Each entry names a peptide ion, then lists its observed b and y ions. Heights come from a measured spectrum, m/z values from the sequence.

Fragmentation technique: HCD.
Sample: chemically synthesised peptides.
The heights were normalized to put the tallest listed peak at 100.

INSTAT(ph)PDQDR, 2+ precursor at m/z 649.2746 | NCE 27
175.12 12 y1
228.13 42 b2
290.15 6 y2
315.17 14 b3
416.21 6 b4
418.20 11 y3
492.20 4 y8 2+
535.71 21 y9 2+
592.73 17 y10 2+
630.28 100 y5
811.30 22 y6
882.34 33 y7
983.38 25 y8
1070.42 65 y9
1184.46 12 y10

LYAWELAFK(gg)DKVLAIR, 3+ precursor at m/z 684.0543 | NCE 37
175.12 43 y1
277.15 100 b2
288.20 14 y2
348.19 25 b3
359.24 34 y3
472.32 50 y4
528.83 30 y8 2+
534.27 2 b4
571.39 39 y5
602.36 60 y9 2+
637.88 65 y10 2+
663.31 3 b5
694.42 57 y11 2+
699.49 64 y6
758.95 32 y12 2+
814.51 77 y7
851.99 20 y13 2+
887.50 19 y14 2+
969.04 4 y15 2+
1056.65 46 y8
1203.72 49 y9
1274.76 49 y10
1387.84 23 y11
1516.88 10 y12

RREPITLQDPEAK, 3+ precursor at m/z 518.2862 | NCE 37
147.11 9 y1
218.15 19 y2
221.63 2 b3 2+
313.21 4 b2
347.19 1 y3
377.22 3 b6 2+
433.76 4 b7 2+
444.25 18 y4
497.79 9 b8 2+
555.31 100 b9 2+
556.30 9 y10 2+
603.83 3 b10 2+
668.35 13 b11 2+

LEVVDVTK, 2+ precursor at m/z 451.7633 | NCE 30
147.11 9 y1
243.13 54 b2
248.16 19 y2
281.17 1 y5 2+
342.20 4 b3
347.23 14 y3
462.26 24 y4
556.30 1 b5
561.32 33 y5
660.39 100 y6
789.44 43 y7

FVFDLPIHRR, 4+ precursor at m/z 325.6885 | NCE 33
175.12 42 y1
234.64 17 y3 2+
247.14 34 b2
291.19 35 y4 2+
339.71 100 y5 2+
396.25 17 y6 2+
453.77 7 y7 2+
468.28 13 y3
509.24 6 b4

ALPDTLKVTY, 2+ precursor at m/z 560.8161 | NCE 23
182.08 4 y1
185.13 5 b2
283.13 1 y2
468.76 100 y8 2+
724.42 2 y6
838.50 1 b8
839.45 1 y7
936.50 11 y8
939.55 1 b9

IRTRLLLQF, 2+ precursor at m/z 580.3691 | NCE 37
166.09 100 y1
264.17 50 b4 2+
270.19 25 b2
294.14 25 y2
320.72 12 b5 2+
377.26 38 b6 2+
433.80 62 b7 2+
497.83 100 b8 2+
523.83 38 y8 2+
866.59 25 b7
890.55 75 y7

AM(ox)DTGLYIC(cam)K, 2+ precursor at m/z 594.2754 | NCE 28
147.11 14 y1
219.08 47 b2
307.14 73 y2
334.11 24 b3
420.23 32 y3
435.15 12 b4
492.18 3 b5
558.76 15 y9 2+
583.29 37 y4
605.26 7 b6
696.37 9 y5
753.40 42 y6
768.32 5 b7
854.44 31 y7
881.41 3 b8
969.47 100 y8
1116.51 1 y9

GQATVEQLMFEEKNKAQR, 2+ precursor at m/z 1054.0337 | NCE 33
175.12 24 y1
186.09 40 b2
257.12 27 b3
303.18 15 y2
358.17 28 b4
374.21 29 y3
457.24 13 b5
502.31 18 y4
586.28 8 b6
616.35 30 y5
714.34 7 b7
744.45 32 y6
761.40 12 y12 2+
825.92 23 y13 2+
827.43 12 b8
867.43 3 b15 2+
873.49 38 y7
875.45 19 y14 2+
925.98 24 y15 2+
958.47 7 b9
961.49 19 y16 2+
1002.53 43 y8
1105.53 4 b10
1149.60 74 y9
1234.58 4 b11
1280.64 100 y10
1393.73 44 y11
1521.78 35 y12
1650.83 42 y13
1749.90 8 y14
1850.94 5 y15
1921.98 3 y16

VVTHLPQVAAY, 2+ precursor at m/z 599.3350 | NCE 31
182.08 100 y1
199.14 6 b2
253.12 63 y2
324.16 6 y3
388.23 62 b7 2+
423.22 2 y4
437.25 19 b4
437.76 49 b8 2+
473.28 21 b9 2+
508.80 2 b10 2+
550.33 82 b5
647.39 4 b6
648.34 3 y6
761.42 2 y7
775.45 77 b7
874.51 41 b8
945.55 38 b9
999.53 4 y9
1016.59 18 b10

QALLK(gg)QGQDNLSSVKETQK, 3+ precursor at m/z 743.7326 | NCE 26
147.11 13 y1
200.10 26 b2
275.17 3 y2
313.19 31 b3
376.22 8 y3
410.23 5 y7 2+
426.27 10 b4
453.75 10 y8 2+
505.26 9 y4
510.29 6 y9 2+
567.31 20 y10 2+
624.83 10 y11 2+
633.36 16 y5
662.35 5 b11 2+
668.41 9 b5
688.85 7 y12 2+
717.37 75 y13 2+
781.39 95 y14 2+
796.47 5 b6
819.46 21 y7
902.46 100 y15 2+
906.49 55 y8
959.01 52 y16 2+
1015.55 48 y17 2+
1019.57 6 y9
1042.04 4 b18 2+
1051.07 8 y18 2+
1133.62 4 y10
1248.64 4 y11